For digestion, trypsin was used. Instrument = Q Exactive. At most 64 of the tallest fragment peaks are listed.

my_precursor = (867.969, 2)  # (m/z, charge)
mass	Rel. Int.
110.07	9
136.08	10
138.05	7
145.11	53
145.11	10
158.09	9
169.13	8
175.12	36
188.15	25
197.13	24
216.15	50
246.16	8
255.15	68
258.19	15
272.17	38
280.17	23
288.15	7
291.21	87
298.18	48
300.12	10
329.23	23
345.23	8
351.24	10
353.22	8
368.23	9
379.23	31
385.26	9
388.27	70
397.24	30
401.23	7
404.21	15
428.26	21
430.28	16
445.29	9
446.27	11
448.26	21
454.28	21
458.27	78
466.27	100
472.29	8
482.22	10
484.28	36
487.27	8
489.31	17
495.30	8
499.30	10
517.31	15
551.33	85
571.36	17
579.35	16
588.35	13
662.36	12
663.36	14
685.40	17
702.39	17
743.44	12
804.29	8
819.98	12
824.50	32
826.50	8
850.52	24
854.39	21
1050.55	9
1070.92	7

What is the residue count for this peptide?
It has 14 residues.

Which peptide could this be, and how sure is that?
(itraq4)-LSTAANIGQMDTPK(itraq4)
Chance of being right: 99%

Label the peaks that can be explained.
291.21 y1; 388.27 y2; 145.11 cleaved tag; 428.26 b3-18; 702.39 b6; 489.31 y3; 517.31 b4; 258.19 b1; 588.35 b5; 446.27 b3; 499.30 b4-18; 472.29 y3-17; 345.23 b2